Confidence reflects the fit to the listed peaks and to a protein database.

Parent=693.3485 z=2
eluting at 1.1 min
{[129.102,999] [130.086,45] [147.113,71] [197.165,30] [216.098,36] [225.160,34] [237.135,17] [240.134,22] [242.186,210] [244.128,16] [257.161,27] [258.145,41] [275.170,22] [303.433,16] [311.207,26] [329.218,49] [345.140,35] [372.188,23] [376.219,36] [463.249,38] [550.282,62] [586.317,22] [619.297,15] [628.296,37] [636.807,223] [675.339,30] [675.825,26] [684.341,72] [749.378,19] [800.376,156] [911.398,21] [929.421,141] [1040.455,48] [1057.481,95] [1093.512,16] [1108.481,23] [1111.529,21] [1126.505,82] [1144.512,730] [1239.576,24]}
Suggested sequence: LKSQEYSSSTQK [very high, 99%]
Modified residues: none; Share of listed intensity explained: 93%; Cleavages seen: 11 of 11; From protein: Uncharacterized protein (AWC38_SpisGene1473, A0A2B4SXP7); Residues: 2724-2735; Protein's organism: Stylophora pistillata; Neutral mass: 1384.682 Da; Cleavage: one end was not made by the enzyme; Order taken from the database: none
Labelled peaks: y1-18 129.102, y1-17 130.086, y1 147.113, internal SQ 216.098, b2-17 225.160, b2 242.186, y2-18 257.161, y2-17 258.145, y2 275.170, b3-18 311.207, b3 329.218, internal SQE 345.140, y3 376.219, y4 463.249, y5 550.282, b5 586.317, y11-17^2 628.296, y11^2 636.807, p-18^2 684.341, b6 749.378, y7 800.376, y8 929.421, y9-17 1040.455, y9 1057.481, b10-18 1093.512, b10 1111.529, y10-18 1126.505, y10 1144.512, b11 1239.576

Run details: For digestion, trypsin was used. Fragmentation mode: HCD.